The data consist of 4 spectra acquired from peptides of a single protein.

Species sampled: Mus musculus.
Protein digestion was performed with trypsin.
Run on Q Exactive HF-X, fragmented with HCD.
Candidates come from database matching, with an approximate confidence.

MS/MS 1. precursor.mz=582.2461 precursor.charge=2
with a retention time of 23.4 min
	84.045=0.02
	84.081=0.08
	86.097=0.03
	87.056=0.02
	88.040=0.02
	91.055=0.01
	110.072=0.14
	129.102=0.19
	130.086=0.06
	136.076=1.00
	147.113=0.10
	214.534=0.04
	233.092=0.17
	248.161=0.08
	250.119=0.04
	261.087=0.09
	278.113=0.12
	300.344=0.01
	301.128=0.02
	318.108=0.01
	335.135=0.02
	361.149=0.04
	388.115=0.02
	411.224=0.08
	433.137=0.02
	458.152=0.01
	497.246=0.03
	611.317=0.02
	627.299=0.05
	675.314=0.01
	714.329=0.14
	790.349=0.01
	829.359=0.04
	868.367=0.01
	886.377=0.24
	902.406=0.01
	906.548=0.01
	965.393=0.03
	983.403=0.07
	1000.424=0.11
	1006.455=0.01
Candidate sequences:
#1 YNGDSSEYTK | 99%
Identified fragments: 84.045 immonium E-H2O, 84.081 immonium K-NH3, 87.056 immonium N, 88.040 immonium D, 129.102 y1-H2O, 130.086 y1-NH3, 136.076 immonium Y, 147.113 y1, 248.161 y2, 250.119 a2, 261.087 b2-NH3, 278.113 b2, 318.108 b3-NH3, 335.135 b3, 411.224 y3, 433.137 b4-NH3, 627.299 y5, 714.329 y6, 829.359 y7, 868.367 y8-H2O, 886.377 y8, 983.403 y9-NH3, 1000.424 y9

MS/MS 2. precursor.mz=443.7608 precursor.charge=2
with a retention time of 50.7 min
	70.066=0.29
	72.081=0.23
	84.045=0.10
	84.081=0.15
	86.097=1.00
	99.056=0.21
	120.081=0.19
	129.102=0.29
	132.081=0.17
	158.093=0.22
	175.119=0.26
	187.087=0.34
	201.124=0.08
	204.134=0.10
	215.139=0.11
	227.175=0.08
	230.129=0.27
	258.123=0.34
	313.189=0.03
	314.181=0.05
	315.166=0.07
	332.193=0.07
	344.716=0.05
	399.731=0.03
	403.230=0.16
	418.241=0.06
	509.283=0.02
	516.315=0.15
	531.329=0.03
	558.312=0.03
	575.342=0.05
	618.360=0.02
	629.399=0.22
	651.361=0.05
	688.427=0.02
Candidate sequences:
#1 AWLLAQGK | 99%
Identified fragments: 84.045 immonium Q-NH3, 84.081 immonium K-NH3, 86.097 immonium L/I, 129.102 y1-H2O, 204.134 y2, 227.175 int(LL), 230.129 a2, 258.123 b2, 313.189 int(LAQ), 314.181 y3-H2O, 315.166 y3-NH3, 332.193 y3, 399.731 y7-NH3++, 403.230 y4, 516.315 y5, 629.399 y6

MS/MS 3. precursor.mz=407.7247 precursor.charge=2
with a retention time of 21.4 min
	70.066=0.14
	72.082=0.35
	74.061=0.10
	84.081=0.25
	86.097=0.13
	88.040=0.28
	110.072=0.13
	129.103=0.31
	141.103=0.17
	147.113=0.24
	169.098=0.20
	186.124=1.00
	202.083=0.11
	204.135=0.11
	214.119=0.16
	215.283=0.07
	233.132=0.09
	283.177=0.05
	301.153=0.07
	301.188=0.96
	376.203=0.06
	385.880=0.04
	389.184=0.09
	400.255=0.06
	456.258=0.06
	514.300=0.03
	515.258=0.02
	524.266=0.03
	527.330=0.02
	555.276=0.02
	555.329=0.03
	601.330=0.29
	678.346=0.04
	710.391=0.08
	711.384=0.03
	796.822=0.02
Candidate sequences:
#1 NVSNVPGK | 99%
Identified fragments: 70.066 immonium P, 72.082 immonium V, 84.081 immonium K-NH3, 129.103 y1-H2O, 147.113 y1, 186.124 a2, 202.083 int(SN), 204.135 y2, 214.119 b2, 283.177 y3-H2O, 301.153 b3, 301.188 y3, 400.255 y4, 514.300 y5, 601.330 y6

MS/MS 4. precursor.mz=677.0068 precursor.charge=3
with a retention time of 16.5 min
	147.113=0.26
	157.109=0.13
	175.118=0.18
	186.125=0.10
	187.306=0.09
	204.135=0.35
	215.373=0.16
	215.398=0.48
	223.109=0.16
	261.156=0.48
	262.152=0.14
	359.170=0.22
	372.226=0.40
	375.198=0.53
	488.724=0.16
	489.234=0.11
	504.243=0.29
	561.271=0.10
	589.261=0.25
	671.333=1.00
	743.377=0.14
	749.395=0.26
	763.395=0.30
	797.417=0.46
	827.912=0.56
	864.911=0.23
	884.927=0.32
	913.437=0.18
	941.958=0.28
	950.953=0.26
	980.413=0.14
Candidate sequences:
#1 SRDTEGSSRKQPPVENGGK | 99%
Identified fragments: 147.113 y1, 186.125 y2-H2O, 204.135 y2, 261.156 y3, 359.170 b3, 375.198 y4, 488.724 b9++, 504.243 y5, 589.261 b5, 671.333 prec-NH3+++, 763.395 b14++, 797.417 y8, 827.912 b15++, 884.927 b16++, 913.437 b17++, 941.958 b18++

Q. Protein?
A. Chromatin remodeling regulator CECR2 (Cecr2, E9Q2Z1).

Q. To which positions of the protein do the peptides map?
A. NVSNVPGK (189-196), AWLLAQGK (382-389), YNGDSSEYTK (493-502), SRDTEGSSRKQPPVENGGK (557-575).

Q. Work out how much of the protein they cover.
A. 3% of the sequence (45 out of 1453 residues).